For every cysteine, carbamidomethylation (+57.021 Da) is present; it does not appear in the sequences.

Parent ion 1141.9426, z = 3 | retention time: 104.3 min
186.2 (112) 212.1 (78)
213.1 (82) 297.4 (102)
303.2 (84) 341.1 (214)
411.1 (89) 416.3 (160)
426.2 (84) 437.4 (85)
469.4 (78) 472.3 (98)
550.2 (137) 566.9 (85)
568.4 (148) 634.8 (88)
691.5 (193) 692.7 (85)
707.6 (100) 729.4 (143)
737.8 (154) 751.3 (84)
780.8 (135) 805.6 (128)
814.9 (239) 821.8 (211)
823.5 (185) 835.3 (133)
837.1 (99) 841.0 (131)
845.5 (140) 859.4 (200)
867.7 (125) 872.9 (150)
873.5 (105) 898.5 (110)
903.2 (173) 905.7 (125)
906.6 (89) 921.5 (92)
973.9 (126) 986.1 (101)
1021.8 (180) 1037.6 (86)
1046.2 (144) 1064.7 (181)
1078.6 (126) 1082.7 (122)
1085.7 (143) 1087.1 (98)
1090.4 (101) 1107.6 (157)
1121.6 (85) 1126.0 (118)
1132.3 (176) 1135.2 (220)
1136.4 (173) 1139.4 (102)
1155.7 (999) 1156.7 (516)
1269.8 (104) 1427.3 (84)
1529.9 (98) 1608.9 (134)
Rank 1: [Gln->pyro-Glu]-QKGGTLNVALHTLSLEVAPDQIPDAIEVDLAGR, probability 0.90
Molecular formula: C150H247N41O50 | Monoisotopic mass: 3422.8045 Da | Mass error: +0.4 ppm | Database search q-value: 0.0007 | Protein match: Large ribosomal subunit protein bL25 (rplY, A9W5L4) | Stretches of unproven order: Q1-G3, G4-L6, N7-E16, V17-A18, P19-Q21, P23-D24, A25-D29, A31-R33
Fragment annotation: a(2) at 212.1; b(3) at 297.4; y(3) at 303.2; y(4) at 416.3; y(9)^2+ at 472.3; b(6) at 568.4; b(16)^2+ at 823.5; b(21)^2+ at 1078.6; b(11)-17 at 1085.7; b(22)^2+ at 1135.2; y(11) at 1155.7; y(11) 13C at 1156.7; y(15) at 1608.9

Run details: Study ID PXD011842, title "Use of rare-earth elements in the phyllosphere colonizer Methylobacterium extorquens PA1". Source species: Methylorubrum extorquens PA1. Sample details: strain: PA1; material: bacterial cells. The proteins were cleaved with trypsin. Note that the data were acquired on Orbitrap Fusion with HCD fragmentation. Fragment m/z values are accurate only to about 0.5.